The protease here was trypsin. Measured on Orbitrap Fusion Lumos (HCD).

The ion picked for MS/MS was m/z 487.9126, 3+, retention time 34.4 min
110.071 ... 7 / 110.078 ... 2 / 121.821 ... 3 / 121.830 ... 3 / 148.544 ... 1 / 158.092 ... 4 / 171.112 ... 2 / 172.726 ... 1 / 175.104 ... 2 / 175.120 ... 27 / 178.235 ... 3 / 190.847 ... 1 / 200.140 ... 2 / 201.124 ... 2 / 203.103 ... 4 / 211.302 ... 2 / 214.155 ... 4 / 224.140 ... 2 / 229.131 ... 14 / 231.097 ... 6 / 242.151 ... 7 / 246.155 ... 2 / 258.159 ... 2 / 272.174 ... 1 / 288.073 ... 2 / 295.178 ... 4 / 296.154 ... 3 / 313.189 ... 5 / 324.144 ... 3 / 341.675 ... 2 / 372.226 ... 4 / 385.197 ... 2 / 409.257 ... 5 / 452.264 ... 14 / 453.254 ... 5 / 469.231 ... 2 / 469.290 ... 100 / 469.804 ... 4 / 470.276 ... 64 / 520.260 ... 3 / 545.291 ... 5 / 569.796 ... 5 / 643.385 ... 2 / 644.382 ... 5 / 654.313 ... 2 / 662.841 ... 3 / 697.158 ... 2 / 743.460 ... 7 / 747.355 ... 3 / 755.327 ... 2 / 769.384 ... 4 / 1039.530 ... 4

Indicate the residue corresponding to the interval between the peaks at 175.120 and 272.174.
The step is 97.054; proline (P) has residue mass 97.053 and matches it.

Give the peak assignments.
175.120 y1+ +R; 272.174 y2+ +P; 545.291 y4+ +C(cam)L; 341.675 y5++ +H; 769.384 y6+ +S; 385.197 y6++; 1039.530 y9+ +AAQ; 520.260 y9++; 569.796 y10++ +V; 662.841 y11++ +W; 324.144 b2+ +HW; 158.092 y1-NH3+; 654.313 y11-NH3++; 203.103 b3-H2O++; 296.154 a2+; 242.151 VAA internal; 110.071 imm H

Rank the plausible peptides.
HWVAAQSHC(cam)LPR - 99%

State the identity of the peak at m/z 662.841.
For m/z 662.841, the assignment is y11++: the last 11 residues (WVAAQSHCLPR), charge 2+.

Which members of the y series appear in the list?
y1, y2, y4, y5, y6, y9, y10 and y11.

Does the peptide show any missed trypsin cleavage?
It has none.